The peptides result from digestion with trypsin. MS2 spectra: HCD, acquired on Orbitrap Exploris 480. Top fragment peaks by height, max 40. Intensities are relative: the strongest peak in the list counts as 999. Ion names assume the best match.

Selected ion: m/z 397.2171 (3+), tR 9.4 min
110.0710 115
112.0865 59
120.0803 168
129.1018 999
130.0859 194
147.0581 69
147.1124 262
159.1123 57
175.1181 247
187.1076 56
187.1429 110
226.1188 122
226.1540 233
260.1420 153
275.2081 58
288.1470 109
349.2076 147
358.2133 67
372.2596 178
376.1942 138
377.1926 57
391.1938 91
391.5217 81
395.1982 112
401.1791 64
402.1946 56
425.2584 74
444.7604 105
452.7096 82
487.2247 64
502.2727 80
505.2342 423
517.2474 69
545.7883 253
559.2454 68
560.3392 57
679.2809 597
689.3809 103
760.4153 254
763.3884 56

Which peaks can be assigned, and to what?
y1 = 147.1124 | y2 = 275.2081 | y3 = 372.2596 | y5 = 560.3392 | y6 = 689.3809 | y7 = 760.4153 | y8²⁺ = 444.7604 | y9²⁺ = 502.2727 | y10²⁺ = 545.7883 | b2 = 187.1076 | y1-H2O = 129.1018 | y1-NH3 = 130.0859 | a2 = 159.1123 | int(SDKA) = 402.1946

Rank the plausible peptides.
VSDKAESTPKK (high, 99%)

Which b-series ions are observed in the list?
b2.

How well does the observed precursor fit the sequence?
Theory gives m/z 397.2189; the error is then -4.7 ppm.